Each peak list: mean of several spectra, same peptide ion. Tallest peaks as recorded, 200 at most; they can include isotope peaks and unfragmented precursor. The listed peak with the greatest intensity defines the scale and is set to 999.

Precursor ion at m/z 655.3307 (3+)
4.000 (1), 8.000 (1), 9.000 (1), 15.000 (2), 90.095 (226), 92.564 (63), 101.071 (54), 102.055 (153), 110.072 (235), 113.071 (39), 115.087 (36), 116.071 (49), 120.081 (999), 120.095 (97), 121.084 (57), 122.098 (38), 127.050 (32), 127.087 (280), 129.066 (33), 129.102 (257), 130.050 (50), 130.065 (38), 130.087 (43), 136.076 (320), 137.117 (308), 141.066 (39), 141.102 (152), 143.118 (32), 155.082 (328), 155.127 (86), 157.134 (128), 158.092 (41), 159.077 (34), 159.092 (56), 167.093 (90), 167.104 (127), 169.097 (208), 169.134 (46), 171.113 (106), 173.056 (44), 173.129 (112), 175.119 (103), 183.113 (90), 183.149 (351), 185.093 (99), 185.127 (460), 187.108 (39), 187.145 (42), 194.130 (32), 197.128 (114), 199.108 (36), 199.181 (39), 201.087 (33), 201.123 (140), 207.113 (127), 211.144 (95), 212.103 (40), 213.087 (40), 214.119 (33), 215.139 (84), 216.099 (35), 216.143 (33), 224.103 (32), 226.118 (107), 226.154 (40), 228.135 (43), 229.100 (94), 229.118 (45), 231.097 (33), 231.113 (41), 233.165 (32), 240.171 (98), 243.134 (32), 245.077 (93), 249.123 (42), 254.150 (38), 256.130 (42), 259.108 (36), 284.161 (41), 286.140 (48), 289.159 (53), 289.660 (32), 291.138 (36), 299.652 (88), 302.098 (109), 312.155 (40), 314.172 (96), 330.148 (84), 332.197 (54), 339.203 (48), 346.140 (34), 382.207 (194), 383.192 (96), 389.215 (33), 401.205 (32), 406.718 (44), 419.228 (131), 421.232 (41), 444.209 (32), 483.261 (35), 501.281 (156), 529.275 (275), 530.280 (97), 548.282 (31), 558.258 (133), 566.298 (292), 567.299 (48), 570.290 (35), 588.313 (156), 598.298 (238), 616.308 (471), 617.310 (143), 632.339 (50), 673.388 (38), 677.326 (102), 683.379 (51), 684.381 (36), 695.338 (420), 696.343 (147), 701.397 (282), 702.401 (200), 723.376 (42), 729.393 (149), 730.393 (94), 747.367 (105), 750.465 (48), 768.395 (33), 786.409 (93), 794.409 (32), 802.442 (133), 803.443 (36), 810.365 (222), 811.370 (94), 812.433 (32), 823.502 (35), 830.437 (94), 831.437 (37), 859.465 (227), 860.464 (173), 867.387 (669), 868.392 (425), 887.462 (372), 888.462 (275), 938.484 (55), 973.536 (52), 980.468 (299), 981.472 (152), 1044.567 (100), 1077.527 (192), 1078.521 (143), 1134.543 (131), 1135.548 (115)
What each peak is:
185.13: y1+ +R(+10)
332.20: y2+ +F
419.23: y3+ +S
566.30: y4+ +F
695.34: y5+ +E
810.37: y6+ +D
867.39: y7+ +G
980.47: y8+ +L
1077.53: y9+ +P
1134.54: y10+ +G
382.21: b3+ +R(+10)TN
529.28: b4+ +F
616.31: b5+ +S
729.39: b6+ +L
830.44: b7+ +T
887.46: b8+ +G
548.28: y4-H2O+
677.33: y5-H2O+
598.30: b5-H2O+
299.65: b5-H2O++
812.43: b7-H2O+
406.72: b7-H2O++
240.17: a2+
501.28: a4+
588.31: a5+
701.40: a6+
802.44: a7+
859.47: a8+
127.09: GP-CO internal
141.07: TG-H2O internal
143.12: LG-CO internal
155.08: GP internal
159.08: TG internal
171.11: LG internal
173.06: GD internal
173.13: SL-CO internal
183.11: SL-H2O internal
183.15: PL-CO internal
187.15: LT-CO internal
197.13: LT-H2O internal
201.12: SL internal
211.14: PL internal
215.14: LT internal
216.10: TN internal
245.08: DE internal
256.13: TGP internal
286.14: LGD internal
302.10: GDE internal
383.19: PLGD internal
102.06: imm. E
120.08: imm. F
121.08: imm. F M+1
530.28: b4+ M+1
567.30: y4+ M+1
617.31: b5+ M+1
696.34: y5+ M+1
702.40: a6+ M+1
730.39: b6+ M+1
803.44: a7+ M+1
811.37: y6+ M+1
831.44: b7+ M+1
860.46: a8+ M+1
868.39: y7+ M+1
888.46: b8+ M+1
981.47: y8+ M+1
1078.52: y9+ M+1
1135.55: y10+ M+1
Proposed peptide: R(+10)TNFSLTGPLGDEFSFR(+10) - high
Modified residues: a heavy SILAC label on R1 and a heavy SILAC label on R17
Molecular formula: C75[13C]12H130N16[15N]8O27
Theoretical neutral mass: 1962.9703 Da
Share of listed intensity explained: 67%
Bonds covered: 14 of 16
Organism: Escherichia coli
Order not fixed by the main ion series: R1-N3

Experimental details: The sample was prepared from Escherichia coli. The data were collected using HCD fragmentation.